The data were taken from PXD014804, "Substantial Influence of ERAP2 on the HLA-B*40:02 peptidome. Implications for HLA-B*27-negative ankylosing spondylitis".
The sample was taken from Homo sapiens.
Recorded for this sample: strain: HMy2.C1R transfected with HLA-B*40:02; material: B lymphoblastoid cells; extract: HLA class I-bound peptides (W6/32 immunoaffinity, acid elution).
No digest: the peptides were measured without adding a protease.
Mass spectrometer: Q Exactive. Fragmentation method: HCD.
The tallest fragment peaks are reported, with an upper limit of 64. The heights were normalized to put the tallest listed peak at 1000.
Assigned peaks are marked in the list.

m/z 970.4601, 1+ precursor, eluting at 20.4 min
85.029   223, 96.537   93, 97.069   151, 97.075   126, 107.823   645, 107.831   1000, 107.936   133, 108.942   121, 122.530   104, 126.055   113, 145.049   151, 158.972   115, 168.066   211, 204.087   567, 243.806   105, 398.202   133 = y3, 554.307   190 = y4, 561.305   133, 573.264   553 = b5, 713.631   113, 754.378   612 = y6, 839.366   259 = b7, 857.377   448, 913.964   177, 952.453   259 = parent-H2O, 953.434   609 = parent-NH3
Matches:
  SEAERHEL - good
Mods: none
Molecular formula: C39H63N13O16
Theoretical neutral mass: 969.4516 Da
Precursor mass error: +1.3 ppm
Intensity explained: 36%
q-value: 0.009
Residues the ladder does not order: S1-E2, A3-E4, H6-E7